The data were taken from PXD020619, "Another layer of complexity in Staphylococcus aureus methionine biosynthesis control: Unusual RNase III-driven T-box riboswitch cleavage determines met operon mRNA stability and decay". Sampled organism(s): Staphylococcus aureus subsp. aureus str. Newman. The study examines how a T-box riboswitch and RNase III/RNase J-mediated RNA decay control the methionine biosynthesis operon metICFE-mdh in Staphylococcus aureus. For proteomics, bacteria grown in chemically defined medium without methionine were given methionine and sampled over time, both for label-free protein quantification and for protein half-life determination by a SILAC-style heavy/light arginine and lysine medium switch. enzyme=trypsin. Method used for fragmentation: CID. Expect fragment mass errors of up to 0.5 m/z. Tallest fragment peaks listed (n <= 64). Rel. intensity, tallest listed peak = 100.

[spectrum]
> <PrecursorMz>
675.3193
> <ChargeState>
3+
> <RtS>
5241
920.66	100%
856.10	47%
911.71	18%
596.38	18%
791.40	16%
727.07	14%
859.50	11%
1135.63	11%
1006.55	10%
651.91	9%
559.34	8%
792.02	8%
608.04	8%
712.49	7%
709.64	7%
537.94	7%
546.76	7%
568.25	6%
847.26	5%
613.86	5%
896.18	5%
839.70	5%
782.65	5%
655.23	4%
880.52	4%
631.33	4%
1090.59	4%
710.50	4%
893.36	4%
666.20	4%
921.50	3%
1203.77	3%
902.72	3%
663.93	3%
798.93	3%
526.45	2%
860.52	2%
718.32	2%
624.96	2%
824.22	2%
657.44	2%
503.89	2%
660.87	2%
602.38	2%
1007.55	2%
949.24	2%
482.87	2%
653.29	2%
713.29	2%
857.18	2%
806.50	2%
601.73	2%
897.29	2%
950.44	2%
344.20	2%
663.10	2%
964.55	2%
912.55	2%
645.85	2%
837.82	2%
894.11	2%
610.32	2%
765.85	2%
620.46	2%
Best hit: ALEEENFVQFHTATMEK
Confidence: 0.90
Formula: C89H134N22O30S | Calculated mass: 2022.9357 Da | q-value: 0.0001 | Protein's organism: Staphylococcus aureus
Peak assignments:
920.66  y_15++
856.10  y_14++
911.71  y_15-H2O++ or y_15-NH3++
596.38  y_10++
791.40  y_13++
727.07  y_12++
651.91  y_16+++
546.76  y_9++